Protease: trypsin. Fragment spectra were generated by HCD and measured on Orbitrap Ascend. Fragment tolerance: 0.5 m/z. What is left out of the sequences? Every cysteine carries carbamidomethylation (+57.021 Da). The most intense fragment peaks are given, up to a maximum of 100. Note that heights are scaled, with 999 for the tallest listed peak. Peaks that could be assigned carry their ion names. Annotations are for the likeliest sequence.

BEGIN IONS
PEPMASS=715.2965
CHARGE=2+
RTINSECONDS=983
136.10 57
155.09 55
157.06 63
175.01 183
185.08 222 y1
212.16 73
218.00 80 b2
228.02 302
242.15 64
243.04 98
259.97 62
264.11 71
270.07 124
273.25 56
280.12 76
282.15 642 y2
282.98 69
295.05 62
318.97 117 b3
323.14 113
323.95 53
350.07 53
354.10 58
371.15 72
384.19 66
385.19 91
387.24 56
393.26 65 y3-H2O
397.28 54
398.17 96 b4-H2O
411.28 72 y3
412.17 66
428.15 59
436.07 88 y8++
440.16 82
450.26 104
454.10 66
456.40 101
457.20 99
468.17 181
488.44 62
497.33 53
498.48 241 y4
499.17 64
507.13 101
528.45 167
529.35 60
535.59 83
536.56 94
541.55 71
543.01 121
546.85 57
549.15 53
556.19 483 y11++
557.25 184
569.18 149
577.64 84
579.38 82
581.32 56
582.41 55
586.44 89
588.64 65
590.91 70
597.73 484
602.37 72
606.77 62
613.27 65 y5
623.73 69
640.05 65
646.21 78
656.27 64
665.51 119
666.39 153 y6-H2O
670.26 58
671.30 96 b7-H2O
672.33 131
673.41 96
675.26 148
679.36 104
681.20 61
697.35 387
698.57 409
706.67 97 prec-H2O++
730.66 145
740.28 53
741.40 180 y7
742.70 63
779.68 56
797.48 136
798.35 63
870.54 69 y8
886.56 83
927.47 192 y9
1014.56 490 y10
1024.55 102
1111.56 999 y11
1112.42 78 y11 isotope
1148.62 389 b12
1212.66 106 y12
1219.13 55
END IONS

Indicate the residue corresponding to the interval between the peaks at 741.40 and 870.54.
The separation is 129.14, consistent with glutamate (E) at residue mass 129.04.

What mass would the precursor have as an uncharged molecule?
Neutral mass = 2 × (m/z − 1.00728) = 1428.578 Da.

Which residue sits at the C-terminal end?
R = arginine.

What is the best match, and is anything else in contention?
  GCTPSGEGADSEPR[Label:13C(6)15N(4)] (prob. 0.99)

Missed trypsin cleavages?
None were missed.